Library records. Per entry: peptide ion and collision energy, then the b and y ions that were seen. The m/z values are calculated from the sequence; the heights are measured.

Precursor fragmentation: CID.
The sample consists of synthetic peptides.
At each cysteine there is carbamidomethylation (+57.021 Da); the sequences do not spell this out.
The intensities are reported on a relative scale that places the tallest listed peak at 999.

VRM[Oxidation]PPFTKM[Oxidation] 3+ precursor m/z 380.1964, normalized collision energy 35
166.053 82 y1
198.102 20 y3++
202.110 184 b3++
250.636 469 b4++
256.177 143 b2
294.148 82 y2
299.163 612 b5++
320.162 102 y5++
368.689 652 y6++
372.697 20 b6++
395.196 918 y3
403.212 999 b3
423.221 61 b7++
442.206 82 y7++
487.268 122 b8++
500.265 122 b4
520.257 184 y8++
542.264 714 y4
639.317 306 y5
736.370 20 y6
744.386 20 b6
845.434 20 b7

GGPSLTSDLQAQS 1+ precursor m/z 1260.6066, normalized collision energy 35
513.267 30 b6
661.315 70 y6
715.326 70 b8
748.347 30 y7
828.410 170 b9
849.395 10 y8
956.468 400 b10
962.479 50 y9
1027.505 549 b11
1049.511 20 y10
1146.564 150 y11
1155.564 999 b12

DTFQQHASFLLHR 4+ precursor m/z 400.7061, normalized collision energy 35
175.119 20 y1
217.082 60 b2
312.178 30 y2
364.150 30 b3
370.205 40 y9+++
386.727 20 y6++
412.891 50 y10+++
425.262 20 y3
461.914 999 y11+++
495.597 30 y12+++
554.804 20 y9++

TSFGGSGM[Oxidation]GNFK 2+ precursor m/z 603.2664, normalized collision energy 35
189.087 20 b2
294.181 50 y2
336.155 20 b3
393.177 50 b4
407.182 10 y8++
408.224 20 y3
435.692 20 y9++
465.246 80 y4
509.227 999 y10++
537.230 30 b6
552.743 100 y11++
594.252 370 b7
612.281 20 y5
669.302 130 y6
741.287 20 b8
756.334 100 y7
813.356 220 y8
870.377 579 y9
912.352 40 b10
1017.446 130 y10
1059.420 30 b11

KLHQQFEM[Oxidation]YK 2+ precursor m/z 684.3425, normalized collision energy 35
310.176 87 y2
379.245 87 b3
457.212 130 y3
507.304 43 b4
529.758 87 b8++
563.753 999 y8++
586.254 87 y4
611.290 217 b9++
620.295 652 y9++
635.362 87 b5
733.323 130 y5
782.431 43 b6
861.381 130 y6
911.473 130 b7
989.440 217 y7
1058.509 87 b8
1126.499 130 y8
1221.572 87 b9
1239.583 87 y9

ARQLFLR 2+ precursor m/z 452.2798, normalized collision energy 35
175.119 669 y1
228.146 210 b2
288.203 220 y2
308.682 30 b5++
338.711 180 y5++
356.204 110 b3
365.224 50 b6++
416.761 180 y6++
435.271 999 y3
469.288 160 b4
548.355 350 y4
616.357 509 b5
676.414 719 y5
729.441 819 b6